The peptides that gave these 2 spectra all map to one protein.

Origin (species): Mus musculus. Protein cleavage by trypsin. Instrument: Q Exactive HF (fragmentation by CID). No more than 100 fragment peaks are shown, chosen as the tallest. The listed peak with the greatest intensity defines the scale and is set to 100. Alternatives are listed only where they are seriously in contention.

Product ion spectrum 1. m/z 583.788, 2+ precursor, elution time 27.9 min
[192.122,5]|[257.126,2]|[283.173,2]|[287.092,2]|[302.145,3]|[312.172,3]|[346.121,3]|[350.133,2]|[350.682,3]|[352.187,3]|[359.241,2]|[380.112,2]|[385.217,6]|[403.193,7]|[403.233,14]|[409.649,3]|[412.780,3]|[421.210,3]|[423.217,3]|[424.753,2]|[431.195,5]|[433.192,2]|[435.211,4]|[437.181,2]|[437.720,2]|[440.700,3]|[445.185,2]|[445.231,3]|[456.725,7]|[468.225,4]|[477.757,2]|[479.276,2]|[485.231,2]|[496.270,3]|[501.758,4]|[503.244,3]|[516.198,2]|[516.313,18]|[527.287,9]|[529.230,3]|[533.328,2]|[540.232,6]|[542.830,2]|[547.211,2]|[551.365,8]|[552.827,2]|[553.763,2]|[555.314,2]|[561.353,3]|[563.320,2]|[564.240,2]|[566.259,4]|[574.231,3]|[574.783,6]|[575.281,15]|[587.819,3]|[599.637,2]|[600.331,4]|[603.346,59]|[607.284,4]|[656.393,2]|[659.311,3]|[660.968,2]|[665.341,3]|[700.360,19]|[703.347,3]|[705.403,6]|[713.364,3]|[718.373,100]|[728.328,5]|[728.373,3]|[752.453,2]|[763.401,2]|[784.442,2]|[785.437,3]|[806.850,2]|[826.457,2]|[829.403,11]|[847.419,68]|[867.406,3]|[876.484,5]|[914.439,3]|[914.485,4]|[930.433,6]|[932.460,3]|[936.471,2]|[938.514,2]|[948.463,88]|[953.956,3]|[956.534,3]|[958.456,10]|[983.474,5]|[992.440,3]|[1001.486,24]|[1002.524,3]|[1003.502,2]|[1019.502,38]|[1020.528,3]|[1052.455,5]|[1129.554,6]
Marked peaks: {"y6": 718.373, "y8": 948.463, "y7": 847.419, "y5": 603.346, "y9": 1019.502, "y9-H2O": 1001.486, "y6-H2O": 700.360, "y4": 516.313, "parent-NH3(2+)": 575.281, "y3": 403.233, "y7-H2O": 829.403, "y3-H2O": 385.217, "parent-H2O(2+)": 574.783, "b4-H2O": 431.195, "y6-H2O(2+)": 350.682}
Proposed sequence: FATEDSLEVR
Posterior probability: 0.99
Not ruled out: none found

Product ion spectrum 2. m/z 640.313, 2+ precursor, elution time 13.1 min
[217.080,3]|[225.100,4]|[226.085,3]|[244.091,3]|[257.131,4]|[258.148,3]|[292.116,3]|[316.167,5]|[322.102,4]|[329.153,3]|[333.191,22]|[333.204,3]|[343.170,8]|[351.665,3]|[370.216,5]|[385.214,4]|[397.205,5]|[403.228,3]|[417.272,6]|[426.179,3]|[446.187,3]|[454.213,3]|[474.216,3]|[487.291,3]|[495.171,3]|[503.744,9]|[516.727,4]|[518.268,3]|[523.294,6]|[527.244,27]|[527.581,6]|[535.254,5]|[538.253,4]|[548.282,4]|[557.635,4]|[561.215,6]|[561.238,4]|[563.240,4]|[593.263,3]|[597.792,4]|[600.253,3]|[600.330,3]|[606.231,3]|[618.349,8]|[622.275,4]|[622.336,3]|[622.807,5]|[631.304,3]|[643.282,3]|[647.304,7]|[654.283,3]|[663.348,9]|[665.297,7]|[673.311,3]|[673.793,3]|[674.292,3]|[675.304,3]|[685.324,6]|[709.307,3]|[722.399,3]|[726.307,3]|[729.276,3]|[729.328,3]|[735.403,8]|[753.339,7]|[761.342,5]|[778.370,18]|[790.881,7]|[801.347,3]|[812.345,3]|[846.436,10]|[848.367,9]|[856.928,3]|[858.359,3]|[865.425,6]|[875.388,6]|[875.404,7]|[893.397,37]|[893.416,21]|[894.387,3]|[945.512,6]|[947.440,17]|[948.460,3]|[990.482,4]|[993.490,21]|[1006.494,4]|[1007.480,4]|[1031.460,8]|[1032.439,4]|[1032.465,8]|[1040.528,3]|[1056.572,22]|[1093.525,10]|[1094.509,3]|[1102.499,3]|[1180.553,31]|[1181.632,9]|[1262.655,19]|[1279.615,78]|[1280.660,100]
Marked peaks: {"parent": 1279.615, "y7": 893.397, "y10": 1180.553, "y2": 333.191, "y6": 778.370, "b9": 947.440, "y9": 1093.525, "y8(2+)": 503.744, "y5": 663.348, "y7-H2O": 875.388, "y4": 535.254, "y6-NH3": 761.342, "y2-NH3": 316.167, "y9-H2O(2+)": 538.253, "y8": 1006.494, "b9(2+)": 474.216, "parent-H2O(2+)": 631.304, "b6-NH3": 600.253, "internal-N(deam)DKS": 446.187}
Proposed sequence: VSSIN(deam)DKSDWK
Posterior probability: 0.99
Not ruled out: none found

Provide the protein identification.
Unconventional myosin-Ic (Myo1c, Q9WTI7).

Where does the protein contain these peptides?
VSSINDKSDWK (275-285), FATEDSLEVR (724-733).

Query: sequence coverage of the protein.
covered=21; length=1063 residues; coverage=2%